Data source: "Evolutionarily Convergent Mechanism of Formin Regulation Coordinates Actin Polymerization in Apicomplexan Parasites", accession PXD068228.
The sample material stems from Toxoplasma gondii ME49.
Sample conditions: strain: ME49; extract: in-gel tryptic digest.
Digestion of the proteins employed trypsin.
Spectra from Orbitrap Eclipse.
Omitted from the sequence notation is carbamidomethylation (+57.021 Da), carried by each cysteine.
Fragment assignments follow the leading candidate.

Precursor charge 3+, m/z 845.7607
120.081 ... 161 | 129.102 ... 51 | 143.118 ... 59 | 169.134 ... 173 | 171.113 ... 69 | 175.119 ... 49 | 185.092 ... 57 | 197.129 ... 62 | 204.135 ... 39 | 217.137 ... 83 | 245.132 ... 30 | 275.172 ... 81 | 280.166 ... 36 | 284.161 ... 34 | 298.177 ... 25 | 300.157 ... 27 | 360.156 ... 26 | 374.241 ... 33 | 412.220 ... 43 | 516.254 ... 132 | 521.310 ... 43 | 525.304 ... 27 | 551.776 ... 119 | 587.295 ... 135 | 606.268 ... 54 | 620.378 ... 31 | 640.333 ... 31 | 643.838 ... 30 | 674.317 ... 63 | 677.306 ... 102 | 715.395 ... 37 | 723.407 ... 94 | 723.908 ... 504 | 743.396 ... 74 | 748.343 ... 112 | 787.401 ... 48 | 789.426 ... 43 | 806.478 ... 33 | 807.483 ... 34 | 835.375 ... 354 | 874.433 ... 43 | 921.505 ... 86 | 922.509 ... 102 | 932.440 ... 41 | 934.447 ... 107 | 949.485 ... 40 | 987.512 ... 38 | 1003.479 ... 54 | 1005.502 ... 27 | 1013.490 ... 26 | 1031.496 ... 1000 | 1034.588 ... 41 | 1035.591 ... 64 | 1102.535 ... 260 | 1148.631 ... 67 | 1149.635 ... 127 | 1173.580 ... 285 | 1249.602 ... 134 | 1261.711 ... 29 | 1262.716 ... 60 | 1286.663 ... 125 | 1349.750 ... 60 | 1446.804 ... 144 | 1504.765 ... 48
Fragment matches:
120.08	imm F
143.12	a2
169.13	internal PV-CO
171.11	b2
175.12	y1
197.13	internal PV
284.16	internal PVS
300.16	b3
360.16	internal DPF
516.25	y10²⁺
551.78	b10²⁺
587.30	b11²⁺
606.27	y5
643.84	b12²⁺
677.31	y6
743.40	b7
748.34	y7
835.38	y8
934.45	y9
987.51	b9
1013.49	y10-H2O
1031.50	y10
1102.54	b10
1173.58	b11
1249.60	y12
1286.66	b12
1504.77	b14
Putative IDs:
- AVESLKDPFDALFAPVSAACAAER (near certain, 99%)
Mods: only the fixed ones; Chemical formula: C112H175N29O36S; Theoretical neutral mass: 2534.2475 Da; Share of listed intensity explained: 61%; Cleavages seen: 14 of 23; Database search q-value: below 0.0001; Species: Toxoplasma gondii; Observed mass: 2534.260 Da; Residues the ladder does not order: A1-V2, S4-D7, P8-F9, F13-A14, C20-E23
Further peaks fit a co-eluting peptide: LMPSLNLDSVVFVAGK, charge 2, m/z 845.47; its peaks: y2 204.14, b2 245.13, y3 275.17, y4 374.24, y5 521.31, y6 620.38, y8 806.48, y9 921.51, y10 1034.59, y11 1148.63, y12 1261.71